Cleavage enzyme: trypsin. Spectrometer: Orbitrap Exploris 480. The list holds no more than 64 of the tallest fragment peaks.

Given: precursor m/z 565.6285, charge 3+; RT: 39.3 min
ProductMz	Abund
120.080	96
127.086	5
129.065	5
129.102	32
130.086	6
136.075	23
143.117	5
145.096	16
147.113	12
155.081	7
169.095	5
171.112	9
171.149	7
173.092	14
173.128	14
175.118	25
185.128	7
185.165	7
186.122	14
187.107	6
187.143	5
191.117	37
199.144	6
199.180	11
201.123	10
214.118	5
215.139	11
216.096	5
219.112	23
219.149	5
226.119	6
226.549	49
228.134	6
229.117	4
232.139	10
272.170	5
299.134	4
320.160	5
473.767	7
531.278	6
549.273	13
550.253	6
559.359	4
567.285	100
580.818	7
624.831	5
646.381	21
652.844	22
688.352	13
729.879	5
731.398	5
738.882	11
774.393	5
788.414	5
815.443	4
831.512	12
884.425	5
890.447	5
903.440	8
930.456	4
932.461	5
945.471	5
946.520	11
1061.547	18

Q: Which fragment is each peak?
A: {"120.080": "immonium F", "129.065": "AG internal", "143.117": "IG-28 internal", "145.096": "AT-28 internal", "155.081": "AT-18 internal", "169.095": "SV-18 internal", "171.112": "IG internal", "173.092": "AT internal", "175.118": "y1", "186.122": "GK internal", "187.107": "SV internal", "187.143": "TL-28 internal", "191.117": "a2", "215.139": "TL internal", "216.096": "AGS internal", "219.112": "b2", "232.139": "y2", "320.160": "b3", "473.767": "y9(2+)", "531.278": "y10(2+)", "559.359": "y5", "580.818": "y11(2+)", "646.381": "y6", "652.844": "y13(2+)", "688.352": "y14(2+)", "729.879": "y15-18(2+)", "738.882": "y15(2+)", "774.393": "y16(2+)", "831.512": "y8", "946.520": "y9", "1061.547": "y10"}

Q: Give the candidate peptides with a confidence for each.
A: FATAGSVDDGKSTLIGR (confidence 99%)

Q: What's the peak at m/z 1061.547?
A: The ion at m/z 1061.547 is y10, corresponding to the last 10 residues (DDGKSTLIGR), charge 1+.

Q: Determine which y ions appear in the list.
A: y1, y2, y5, y6, y8, y9, y10, y11, y13, y14, y15 and y16.